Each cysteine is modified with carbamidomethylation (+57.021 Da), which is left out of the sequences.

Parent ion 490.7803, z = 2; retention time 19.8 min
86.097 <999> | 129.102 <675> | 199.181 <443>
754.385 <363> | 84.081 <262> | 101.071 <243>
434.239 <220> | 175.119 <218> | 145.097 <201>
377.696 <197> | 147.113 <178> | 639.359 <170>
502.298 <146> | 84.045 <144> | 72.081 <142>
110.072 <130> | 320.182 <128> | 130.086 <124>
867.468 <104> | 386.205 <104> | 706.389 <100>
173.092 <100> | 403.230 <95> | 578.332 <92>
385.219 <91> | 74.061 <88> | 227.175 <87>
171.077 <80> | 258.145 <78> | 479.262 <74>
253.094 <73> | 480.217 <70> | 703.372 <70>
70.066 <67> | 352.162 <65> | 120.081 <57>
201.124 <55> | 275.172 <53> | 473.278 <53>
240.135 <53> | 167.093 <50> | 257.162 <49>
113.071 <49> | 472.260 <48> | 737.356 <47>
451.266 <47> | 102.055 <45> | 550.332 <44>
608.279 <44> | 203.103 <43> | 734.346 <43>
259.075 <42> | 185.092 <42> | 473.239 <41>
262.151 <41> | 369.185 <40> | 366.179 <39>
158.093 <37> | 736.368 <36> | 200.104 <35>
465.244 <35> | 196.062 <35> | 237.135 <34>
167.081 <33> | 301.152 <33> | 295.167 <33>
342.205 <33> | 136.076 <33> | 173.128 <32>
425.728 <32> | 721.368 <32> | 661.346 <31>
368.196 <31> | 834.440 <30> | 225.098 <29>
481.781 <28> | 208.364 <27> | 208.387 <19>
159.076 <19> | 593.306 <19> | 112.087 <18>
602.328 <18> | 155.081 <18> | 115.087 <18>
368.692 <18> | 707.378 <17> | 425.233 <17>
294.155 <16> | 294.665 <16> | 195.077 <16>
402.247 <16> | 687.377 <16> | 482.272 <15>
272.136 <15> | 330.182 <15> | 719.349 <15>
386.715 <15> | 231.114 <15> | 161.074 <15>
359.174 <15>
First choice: LLDHVQQK 0.99
Error: +1.0 ppm
Peaks accounted for:
* 86.097 = imm L/I
* 129.102 = y1-H2O
* 199.181 = a2
* 754.385 = y6
* 84.081 = imm K-NH3
* 101.071 = imm Q
* 434.239 = y7^2+
* 377.696 = y6^2+
* 147.113 = y1
* 639.359 = y5
* 502.298 = y4
* 84.045 = imm Q-NH3
* 72.081 = imm V
* 110.072 = imm H
* 320.182 = y5^2+
* 130.086 = y1-NH3
* 867.468 = y7
* 386.205 = y3-NH3
* 706.389 = b6
* 403.230 = y3
* 578.332 = b5
* 385.219 = y3-H2O
* 227.175 = b2
* 258.145 = y2-NH3
* 479.262 = b4
* 253.094 = internal DH
* 480.217 = internal DHVQ
* 352.162 = internal DHV
* 275.172 = y2
* 240.135 = b4^2+
* 257.162 = y2-H2O
* 737.356 = y6-NH3
* 451.266 = a4
* 550.332 = a5
* 369.185 = y6-NH3^2+
* 366.179 = internal LDH
* 736.368 = y6-H2O
* 465.244 = internal LDHV
* 237.135 = internal HV
* 342.205 = b3
* 425.728 = y7-NH3^2+
* 834.440 = b7
* 225.098 = internal DH-CO
* 368.692 = y6-H2O^2+
* 425.233 = y7-H2O^2+
* 482.272 = precursor-NH3^2+

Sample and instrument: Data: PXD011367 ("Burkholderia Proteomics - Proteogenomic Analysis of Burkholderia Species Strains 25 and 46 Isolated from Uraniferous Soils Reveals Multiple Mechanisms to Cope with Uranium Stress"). Sample source (organism): Burkholderia sp. H5.7(2011). The sample: strain: SRS-46; genome: SAMN08567954; material: cells; treatment: untreated (no uranium); dose: 0 µM uranium; time: 1 day; medium: 4 M medium with 0.04% yeast extract. Enzymatic digestion was performed using trypsin. For these measurements the instrument was Q Exactive.